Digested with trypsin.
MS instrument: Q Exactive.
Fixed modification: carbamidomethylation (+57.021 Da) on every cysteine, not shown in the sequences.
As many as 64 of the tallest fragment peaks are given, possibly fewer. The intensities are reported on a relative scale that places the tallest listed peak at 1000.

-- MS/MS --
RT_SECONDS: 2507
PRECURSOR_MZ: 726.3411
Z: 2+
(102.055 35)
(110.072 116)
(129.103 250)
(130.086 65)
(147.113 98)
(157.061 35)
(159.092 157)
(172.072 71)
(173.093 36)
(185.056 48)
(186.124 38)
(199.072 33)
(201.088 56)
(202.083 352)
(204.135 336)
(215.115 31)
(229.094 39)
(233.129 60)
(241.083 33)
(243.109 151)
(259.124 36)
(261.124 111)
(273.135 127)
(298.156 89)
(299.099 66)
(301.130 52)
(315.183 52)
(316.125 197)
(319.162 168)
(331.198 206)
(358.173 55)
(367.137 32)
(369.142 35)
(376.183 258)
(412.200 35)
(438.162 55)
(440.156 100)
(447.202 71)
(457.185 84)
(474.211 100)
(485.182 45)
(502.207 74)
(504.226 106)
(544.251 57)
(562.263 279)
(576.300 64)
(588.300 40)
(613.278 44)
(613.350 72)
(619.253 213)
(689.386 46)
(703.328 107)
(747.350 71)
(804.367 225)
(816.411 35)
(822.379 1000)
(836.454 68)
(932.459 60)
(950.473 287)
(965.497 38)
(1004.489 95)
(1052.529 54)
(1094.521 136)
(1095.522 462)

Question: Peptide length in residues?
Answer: Peptide length = 12 residues.

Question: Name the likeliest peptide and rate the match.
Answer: SNNWKPYWGN[Deamidated]GK
Match probability: 0.99

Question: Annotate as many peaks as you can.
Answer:
- 147.113: y1
- 204.135: y2
- 319.162: y3
- 376.183: y4
- 562.263: y5
- 822.379: y7
- 950.473: y8
- 202.083: b2
- 316.125: b3
- 502.207: b4
- 129.103: y1-H2O
- 130.086: y1-NH3
- 186.124: y2-H2O
- 358.173: y4-H2O
- 185.056: b2-NH3
- 299.099: b3-NH3
- 485.182: b4-NH3
- 613.278: b5-NH3
- 474.211: a4
- 229.094: internal NN
- 233.129: internal PY-CO
- 261.124: internal PY
- 273.135: internal NW-CO
- 301.130: internal NW
- 315.183: internal WK
- 447.202: internal PYW
- 504.226: internal PYWG
- 619.253: internal PYWGN[Deamidated]
- 159.092: imm(W)